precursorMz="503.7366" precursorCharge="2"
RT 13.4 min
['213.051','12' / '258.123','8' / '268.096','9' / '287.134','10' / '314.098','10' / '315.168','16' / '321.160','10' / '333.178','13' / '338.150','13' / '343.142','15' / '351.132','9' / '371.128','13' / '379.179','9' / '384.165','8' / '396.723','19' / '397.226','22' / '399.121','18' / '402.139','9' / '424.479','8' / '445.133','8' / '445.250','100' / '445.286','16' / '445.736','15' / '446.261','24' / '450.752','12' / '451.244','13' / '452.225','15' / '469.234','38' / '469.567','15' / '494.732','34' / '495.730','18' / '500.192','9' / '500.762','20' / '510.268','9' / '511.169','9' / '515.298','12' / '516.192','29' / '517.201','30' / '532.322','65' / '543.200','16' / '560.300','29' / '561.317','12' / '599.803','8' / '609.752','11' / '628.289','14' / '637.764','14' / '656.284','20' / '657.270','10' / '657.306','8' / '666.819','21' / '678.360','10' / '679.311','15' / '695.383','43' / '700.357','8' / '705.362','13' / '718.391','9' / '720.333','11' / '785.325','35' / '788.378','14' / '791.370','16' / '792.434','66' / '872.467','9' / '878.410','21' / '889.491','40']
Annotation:
  287.13 b3
  315.17 y2-H2O
  333.18 y2
  446.26 y3
  494.73 p-H2O^2
  543.20 b5-H2O
  560.30 y4
  656.28 b6-H2O
  657.27 b6-NH3
  720.33 y5
  791.37 y6
  878.41 y7
Call: QSAC(+57.02)NLE(+57.02)K (confidence 70%)
Neutral mass: 1005.459 Da

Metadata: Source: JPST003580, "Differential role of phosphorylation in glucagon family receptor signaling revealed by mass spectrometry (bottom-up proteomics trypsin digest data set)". The sample originates from Homo sapiens. Recorded for this sample: strain: FreeStyle 293-F; material: cells; treatment: vehicle (DMSO); time: 10 min. Protease used: trypsin.